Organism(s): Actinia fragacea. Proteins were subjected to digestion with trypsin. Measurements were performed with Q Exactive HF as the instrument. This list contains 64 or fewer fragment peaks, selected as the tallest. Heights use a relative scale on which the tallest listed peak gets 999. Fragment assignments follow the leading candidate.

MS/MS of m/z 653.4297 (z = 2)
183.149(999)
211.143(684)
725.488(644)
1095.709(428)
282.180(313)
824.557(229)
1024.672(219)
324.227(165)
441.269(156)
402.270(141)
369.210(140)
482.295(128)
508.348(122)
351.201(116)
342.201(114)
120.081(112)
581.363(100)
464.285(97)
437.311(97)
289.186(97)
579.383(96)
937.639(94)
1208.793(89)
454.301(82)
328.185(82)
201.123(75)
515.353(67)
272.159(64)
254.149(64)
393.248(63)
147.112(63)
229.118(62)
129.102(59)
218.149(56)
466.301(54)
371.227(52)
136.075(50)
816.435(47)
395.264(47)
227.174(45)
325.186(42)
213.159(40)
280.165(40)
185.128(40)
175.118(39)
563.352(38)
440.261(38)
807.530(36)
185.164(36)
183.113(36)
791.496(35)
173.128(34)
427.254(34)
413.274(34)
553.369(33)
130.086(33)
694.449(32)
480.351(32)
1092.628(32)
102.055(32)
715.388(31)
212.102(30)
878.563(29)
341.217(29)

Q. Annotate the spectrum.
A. y(1)-H2O 129.102; y(1)-NH3 130.086; y(1) 147.112; a(2) 183.149; int LA 185.128; int LV-CO 185.164; y(2)-NH3 201.123; b(2) 211.143; int LV 213.159; y(2) 218.149; int LI 227.174; y(3)-NH3 272.159; b(3) 282.180; y(3) 289.186; int PLI 324.227; a(4) 341.217; b(4)-H2O 351.201; b(4) 369.210; int ASLV 371.227; y(4) 402.270; int PLIL 437.311; a(5) 454.301; b(5)-H2O 464.285; b(5) 482.295; int PLILA 508.348; y(5) 515.353; a(6) 553.369; b(6)-H2O 563.352; int PLILAA 579.383; b(6) 581.363; y(7) 725.488; b(8) 791.496; y(8)-NH3 807.530; y(8) 824.557; y(9) 937.639; y(10) 1024.672; y(11) 1095.709; y(12) 1208.793

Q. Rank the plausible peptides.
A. PLASLVPLILAAK
Match confidence: confident

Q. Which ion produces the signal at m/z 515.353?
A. Ion y(5) is the peak at m/z 515.353: the last 5 residues (ILAAK), charge 1+.

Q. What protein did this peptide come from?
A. non-specific serine/threonine protein kinase (LOC116302521, A0A6P8IM83, Actinia tenebrosa), residues 226 to 238.